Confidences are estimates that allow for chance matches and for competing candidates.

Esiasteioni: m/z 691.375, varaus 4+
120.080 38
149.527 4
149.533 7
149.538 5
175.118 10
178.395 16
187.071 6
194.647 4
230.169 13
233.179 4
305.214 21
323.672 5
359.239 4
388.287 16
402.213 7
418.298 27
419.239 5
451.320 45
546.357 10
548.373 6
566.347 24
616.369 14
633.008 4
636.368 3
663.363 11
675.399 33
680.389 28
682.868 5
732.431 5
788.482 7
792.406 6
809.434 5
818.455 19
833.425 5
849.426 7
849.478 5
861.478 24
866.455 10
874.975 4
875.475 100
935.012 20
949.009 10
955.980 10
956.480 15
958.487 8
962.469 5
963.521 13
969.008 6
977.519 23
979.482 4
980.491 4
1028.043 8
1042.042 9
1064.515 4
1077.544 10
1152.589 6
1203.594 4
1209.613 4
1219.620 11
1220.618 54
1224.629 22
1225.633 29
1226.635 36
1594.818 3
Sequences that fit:
1. [TMTpro]-IQEITSVRPYSGNFGENDK[TMTpro], strong
Modifications: a TMTpro tag on the N-terminus and a TMTpro tag on K19 | Monoisotopic mass: 2761.4532 Da | Matched intensity: 52% | Cleavages seen: 12 of 18 | Observed mass: 2761.471 Da
Fragment annotation: b13++ = 875.475 | y1 = 451.320 | Imm-F = 120.080 | b3 = 675.399 | y3 = 680.389 | b1 = 418.298 | y2 = 566.347 | b15++ = 977.519 | tag ion = 305.214 | b12++ = 818.455 | b8++ = 616.369 | y3-NH3 = 663.363 | b2 = 546.357 | y5 = 866.455 | b14++ = 949.009 | b16++ = 1042.042 | b4 = 788.482 | y5-NH3 = 849.426 | b15-NH3++ = 969.008 | y4-NH3 = 792.406 | internal-GE = 187.071 | y4 = 809.434 | y15-NH3++ = 979.482

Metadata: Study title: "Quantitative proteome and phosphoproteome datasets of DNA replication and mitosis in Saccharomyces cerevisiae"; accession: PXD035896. In terms of species, the sample is from Saccharomyces cerevisiae. Sample conditions: strain: W303; material: cells; genotype: wild type; medium: YEPD (yeast extract, peptone, glucose); method: TMT isobaric labelling. Proteins were subjected to digestion with trypsin. Fragmentation type: HCD.